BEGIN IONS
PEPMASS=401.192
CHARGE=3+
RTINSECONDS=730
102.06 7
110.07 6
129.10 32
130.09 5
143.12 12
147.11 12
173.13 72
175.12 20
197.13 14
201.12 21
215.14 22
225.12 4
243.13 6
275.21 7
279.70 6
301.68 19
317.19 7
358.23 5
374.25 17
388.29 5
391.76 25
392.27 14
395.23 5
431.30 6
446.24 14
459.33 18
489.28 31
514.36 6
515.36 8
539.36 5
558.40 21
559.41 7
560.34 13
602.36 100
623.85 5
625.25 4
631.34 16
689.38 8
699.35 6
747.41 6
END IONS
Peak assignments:
  175.12 y1 +R
  317.19 y3 +AA
  446.24 y4 +E
  747.41 y7 +TSI
  625.25 b6-H2O
  102.06 imm(E)
  110.07 imm(H)
Candidate peptides:
1. ADMHTSIEAAR (75%)
2. other (25%)

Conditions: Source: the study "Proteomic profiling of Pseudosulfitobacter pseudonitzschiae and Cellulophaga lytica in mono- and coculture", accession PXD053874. Species in the dataset: Cellulophaga lytica and Pseudosulfitobacter pseudonitzschiae. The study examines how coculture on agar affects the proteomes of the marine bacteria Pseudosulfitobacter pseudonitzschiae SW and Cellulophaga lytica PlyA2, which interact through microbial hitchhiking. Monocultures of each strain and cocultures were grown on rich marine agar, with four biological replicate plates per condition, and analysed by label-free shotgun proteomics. The sample: material: cells from agar colonies; medium: RMAR agar (1.2% agar). Enzymatic digestion was performed using trypsin. The spectra come from Orbitrap Exploris 480, and fragmentation was by HCD.